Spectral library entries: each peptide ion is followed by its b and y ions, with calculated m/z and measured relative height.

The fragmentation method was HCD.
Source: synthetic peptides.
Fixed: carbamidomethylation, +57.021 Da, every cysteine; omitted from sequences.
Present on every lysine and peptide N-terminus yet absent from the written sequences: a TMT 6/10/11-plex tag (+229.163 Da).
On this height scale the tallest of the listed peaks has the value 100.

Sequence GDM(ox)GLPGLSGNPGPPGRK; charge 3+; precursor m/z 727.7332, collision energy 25
287.192 6 b(1)
376.276 15 y(1)
392.256 15 y(5)^2+
402.219 47 b(2)
469.293 74 y(7)^2+
526.314 6 y(8)^2+
549.254 3 b(3)
554.825 21 y(9)^2+
598.341 12 y(10)^2+
606.275 12 b(4)
654.883 6 y(11)^2+
683.394 21 y(12)^2+
686.451 3 y(4)
719.360 50 b(5)
731.920 100 y(13)^2+

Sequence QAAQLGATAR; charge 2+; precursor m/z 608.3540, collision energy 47
175.119 100 y(1)
246.156 8 y(2)
358.229 45 b(1)
429.266 34 b(2)
475.262 10 y(5)
500.303 35 b(3)
588.346 9 y(6)
628.362 44 b(4)
741.446 12 b(5)
787.442 6 y(8)
798.467 19 b(6)
858.479 10 y(9)

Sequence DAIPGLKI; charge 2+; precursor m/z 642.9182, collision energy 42
345.197 47 b(1)
378.763 1 y(5)^2+
416.234 100 b(2)
489.360 15 y(2)
529.318 54 b(3)
577.371 4 b(7)^2+
659.465 7 y(4)
683.393 5 b(5)
756.518 66 y(5)
796.477 4 b(6)
869.602 3 y(6)
940.639 3 y(7)

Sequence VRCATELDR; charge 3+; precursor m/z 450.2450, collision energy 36
175.119 100 y(1)
243.174 12 b(2)^2+
290.146 6 y(2)
323.189 6 b(3)^2+
329.239 7 b(1)
358.707 1 b(4)^2+
403.230 24 y(3)
409.231 11 b(5)^2+
473.753 41 b(6)^2+
485.340 6 b(2)
530.295 12 b(7)^2+
532.273 21 y(4)
587.808 49 b(8)^2+
633.320 26 y(5)
704.357 11 y(6)
864.388 8 y(7)
946.498 7 b(6)
1020.489 4 y(8)

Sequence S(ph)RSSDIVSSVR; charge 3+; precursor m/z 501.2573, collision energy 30
175.119 50 y(1)
274.164 4 y(5)^2+
277.138 16 b(2)^2+
320.654 5 b(3)^2+
361.219 8 y(3)
364.171 10 b(4)^2+
397.169 5 b(1)
421.684 100 b(5)^2+
448.251 67 y(4)
478.226 32 b(6)^2+
527.760 31 b(7)^2+
547.320 57 y(5)
553.302 15 y(10)^2+
571.276 11 b(8)^2+
660.404 91 y(6)
775.431 11 y(7)
862.463 10 y(8)
949.495 7 y(9)

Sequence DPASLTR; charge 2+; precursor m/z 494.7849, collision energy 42
175.119 54 y(1)
276.167 3 y(2)
345.197 55 b(1)
389.251 2 y(3)
442.250 3 b(2)
513.287 13 b(3)
547.320 3 y(5)
600.319 30 b(4)
644.373 100 y(6)
713.403 8 b(5)

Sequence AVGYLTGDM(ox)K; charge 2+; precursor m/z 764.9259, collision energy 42
301.207 100 b(1)
376.276 23 y(1)
400.276 38 b(2)
457.297 40 b(3)
523.311 3 y(2)
620.361 31 b(4)
695.360 1 y(4)
733.445 24 b(5)
834.492 5 b(6)
891.514 2 b(7)
1006.541 11 b(8)

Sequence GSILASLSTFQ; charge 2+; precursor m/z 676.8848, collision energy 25
147.076 100 y(1)
294.145 90 y(2)
600.392 18 b(4)
671.429 31 b(5)
758.461 39 b(6)
871.545 34 b(7)
958.577 36 b(8)
1059.625 33 b(9)
1206.693 21 b(10)

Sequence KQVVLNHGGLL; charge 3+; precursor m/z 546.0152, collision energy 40
132.102 1 y(1)
245.186 2 y(2)
294.218 2 b(1)^2+
358.247 5 b(2)^2+
407.781 17 b(3)^2+
457.315 31 b(4)^2+
496.288 2 y(5)
513.857 34 b(5)^2+
570.879 100 b(6)^2+
587.428 1 b(1)
639.408 2 b(7)^2+
667.919 2 b(8)^2+
696.430 2 b(9)^2+
715.487 1 b(2)
814.555 1 b(3)
913.624 2 b(4)
1140.750 2 b(6)

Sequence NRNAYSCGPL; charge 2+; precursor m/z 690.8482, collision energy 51
229.155 100 y(2)
286.176 8 y(3)
344.213 29 b(1)
424.732 9 b(5)^2+
468.248 4 b(6)^2+
500.314 14 b(2)
548.264 3 b(7)^2+
614.357 8 b(3)
685.394 7 b(4)
848.458 3 b(5)
935.490 4 b(6)

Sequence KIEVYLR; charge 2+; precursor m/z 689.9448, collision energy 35
175.119 100 y(1)
288.203 9 y(2)
451.266 8 y(3)
464.815 35 b(4)^2+
546.347 71 b(5)^2+
550.335 50 y(4)
587.428 29 b(1)
602.889 42 b(6)^2+
679.377 8 y(5)
700.512 12 b(2)
792.461 18 y(6)
829.555 46 b(3)
928.623 28 b(4)
1091.687 45 b(5)
1204.771 52 b(6)

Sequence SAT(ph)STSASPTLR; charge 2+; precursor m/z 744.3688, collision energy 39
175.119 100 y(1)
288.203 7 y(2)
317.202 24 b(1)
388.239 24 b(2)
486.303 11 y(4)
573.336 8 y(5)
644.373 7 y(6)
731.405 9 y(7)
832.452 7 y(8)
919.484 27 y(9)